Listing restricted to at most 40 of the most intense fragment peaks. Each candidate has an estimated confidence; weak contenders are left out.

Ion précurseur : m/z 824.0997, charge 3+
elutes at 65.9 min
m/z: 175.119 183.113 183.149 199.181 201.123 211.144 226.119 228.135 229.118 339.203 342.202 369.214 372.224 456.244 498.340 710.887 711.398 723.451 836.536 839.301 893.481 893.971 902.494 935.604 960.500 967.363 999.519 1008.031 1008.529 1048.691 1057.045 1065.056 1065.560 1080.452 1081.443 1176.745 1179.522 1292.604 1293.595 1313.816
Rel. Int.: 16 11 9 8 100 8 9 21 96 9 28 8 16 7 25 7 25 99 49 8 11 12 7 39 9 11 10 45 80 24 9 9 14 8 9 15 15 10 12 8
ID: DLLNPDQNSC[Carbamidomethyl]HQIVLPQPILR (99%)
Mods: carbamidomethylation on C10
Elemental formula: C107H176N32O33S
Calculated monoisotopic mass: 2469.2798 Da
Cleavages seen: 11 of 20
Organism: Mycobacterium tuberculosis
Measured neutral mass: 2469.277 Da
Stretches of unproven order: D1-L2, P5-C10, P16-Q17, P18-L20
Labelled peaks:
201.123,a2
723.451,y6
229.118,b2
1008.529,y17 2+ isotope
836.536,y7
1008.031,y17 2+
935.604,y8
342.202,b3
498.340,y4
1048.691,y9
228.135,int LN
175.119,y1
1176.745,y10
1065.560,y18 2+ isotope
893.971,y15-NH3 2+ isotope
893.481,y15-NH3 2+
999.519,y17-NH3 2+
226.119,int PQ
183.149,int LP-CO
339.203,int LPQ
1065.056,y18 2+
1313.816,y11
211.144,int LP
456.244,b4

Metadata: Source organism: Mycobacterium tuberculosis TBR27. Conditions of this sample: material: inner membrane domain fraction; medium: Middlebrook 7H9 with OADC. The sample was digested using trypsin. The experiment used Q Exactive as its mass spectrometer.